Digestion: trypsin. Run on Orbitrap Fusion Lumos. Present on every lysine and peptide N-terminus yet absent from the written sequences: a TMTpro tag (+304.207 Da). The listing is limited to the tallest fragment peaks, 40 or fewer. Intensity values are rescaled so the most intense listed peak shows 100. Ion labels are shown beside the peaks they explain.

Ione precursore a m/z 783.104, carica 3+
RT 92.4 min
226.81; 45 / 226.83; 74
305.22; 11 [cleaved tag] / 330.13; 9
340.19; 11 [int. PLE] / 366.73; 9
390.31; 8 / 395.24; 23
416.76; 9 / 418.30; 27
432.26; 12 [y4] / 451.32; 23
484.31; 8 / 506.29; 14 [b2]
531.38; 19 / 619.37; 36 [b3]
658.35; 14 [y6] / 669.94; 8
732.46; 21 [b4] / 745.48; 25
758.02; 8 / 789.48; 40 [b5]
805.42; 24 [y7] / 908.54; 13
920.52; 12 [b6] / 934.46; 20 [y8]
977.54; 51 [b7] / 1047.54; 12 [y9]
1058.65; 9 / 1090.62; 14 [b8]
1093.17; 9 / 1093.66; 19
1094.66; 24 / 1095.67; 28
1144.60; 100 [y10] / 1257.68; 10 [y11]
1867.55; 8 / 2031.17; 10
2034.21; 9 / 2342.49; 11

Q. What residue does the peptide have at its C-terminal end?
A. Arginine, symbol R.

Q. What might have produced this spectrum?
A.
* SNLIGMGILPLEFPQ(deam)GVTR: 0.98

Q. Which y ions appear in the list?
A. y4, y6, y7, y8, y9, y10 and y11.

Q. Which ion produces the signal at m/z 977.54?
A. At m/z 977.54: b7, corresponding to the first 7 residues (SNLIGMG), charge 1+.

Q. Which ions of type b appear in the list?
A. b2, b3, b4, b5, b6, b7 and b8.